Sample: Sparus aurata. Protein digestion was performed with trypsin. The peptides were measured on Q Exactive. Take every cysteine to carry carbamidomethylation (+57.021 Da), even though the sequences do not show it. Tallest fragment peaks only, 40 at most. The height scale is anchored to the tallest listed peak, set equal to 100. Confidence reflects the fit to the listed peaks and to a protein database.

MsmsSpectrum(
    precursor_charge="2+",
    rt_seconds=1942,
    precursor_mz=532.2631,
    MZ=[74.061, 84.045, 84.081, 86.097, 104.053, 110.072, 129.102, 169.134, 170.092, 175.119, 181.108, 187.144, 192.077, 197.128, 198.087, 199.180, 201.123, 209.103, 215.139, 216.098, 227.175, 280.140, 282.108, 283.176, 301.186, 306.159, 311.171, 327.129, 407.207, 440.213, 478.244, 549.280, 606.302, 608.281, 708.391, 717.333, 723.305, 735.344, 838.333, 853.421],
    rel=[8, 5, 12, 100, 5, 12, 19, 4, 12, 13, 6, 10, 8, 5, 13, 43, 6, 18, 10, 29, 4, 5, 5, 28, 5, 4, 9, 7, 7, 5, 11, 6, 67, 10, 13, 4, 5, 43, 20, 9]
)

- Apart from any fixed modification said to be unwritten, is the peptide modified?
  Nope.

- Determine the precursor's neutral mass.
  From (m/z − 1.00728) × 2 we get 1062.512 Da.

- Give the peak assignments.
  175.12 y1, 306.16 y2, 407.21 y3, 478.24 y4, 549.28 y5, 606.30 y6, 735.34 y7, 216.10 b3, 717.33 y7-18, 198.09 b3-18, 311.17 b4-18, 440.21 b5-18, 187.14 internal TL-28, 197.13 internal TL-18, 215.14 internal TL, 74.06 Imm-T, 84.05 Imm-E-18, 86.10 Imm-L/I, 104.05 Imm-M

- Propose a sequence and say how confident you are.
  GGTLEGAATMR (prob. 99%)

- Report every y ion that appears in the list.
  y1, y2, y3, y4, y5, y6 and y7.

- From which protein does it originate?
  Complement component C9 (c9, A0A671XHX8), residues 419 to 429.

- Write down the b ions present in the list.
  b3.